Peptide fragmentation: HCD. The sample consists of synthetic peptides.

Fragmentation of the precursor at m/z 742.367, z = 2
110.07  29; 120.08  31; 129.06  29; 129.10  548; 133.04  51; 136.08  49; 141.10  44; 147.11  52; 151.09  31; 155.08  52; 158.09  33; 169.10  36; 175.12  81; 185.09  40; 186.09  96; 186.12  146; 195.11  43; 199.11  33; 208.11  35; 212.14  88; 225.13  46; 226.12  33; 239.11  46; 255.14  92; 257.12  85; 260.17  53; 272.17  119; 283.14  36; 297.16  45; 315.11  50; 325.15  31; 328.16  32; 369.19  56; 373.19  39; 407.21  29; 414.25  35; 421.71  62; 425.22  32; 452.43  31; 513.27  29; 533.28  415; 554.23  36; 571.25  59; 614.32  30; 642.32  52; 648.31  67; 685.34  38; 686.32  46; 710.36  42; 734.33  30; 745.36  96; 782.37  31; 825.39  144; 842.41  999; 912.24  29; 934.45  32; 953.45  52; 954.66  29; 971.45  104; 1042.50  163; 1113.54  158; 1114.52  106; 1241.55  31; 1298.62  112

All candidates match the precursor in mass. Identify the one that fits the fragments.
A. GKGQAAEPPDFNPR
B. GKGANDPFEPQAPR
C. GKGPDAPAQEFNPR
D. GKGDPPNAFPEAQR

A - GKGQAAEPPDFNPR.

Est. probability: 99%
Annotation:
175.12 y1
272.17 y2
533.28 y4
648.31 y5
745.36 y6
842.41 y7
421.71 y7(2+)
971.45 y8
1042.50 y9
1113.54 y10
1298.62 y12
186.12 b2
513.27 b6
642.32 b7
158.09 y1-NH3
255.14 y2-NH3
369.19 y3-NH3
825.39 y7-NH3
953.45 y8-H2O
169.10 b2-NH3
225.13 b3-H2O
226.12 b3-NH3
425.22 b5-NH3
614.32 a7
186.09 internal GQ
195.11 internal PP
257.12 internal GQA
328.16 internal GQAA
571.25 internal PPDFN
120.08 immonium F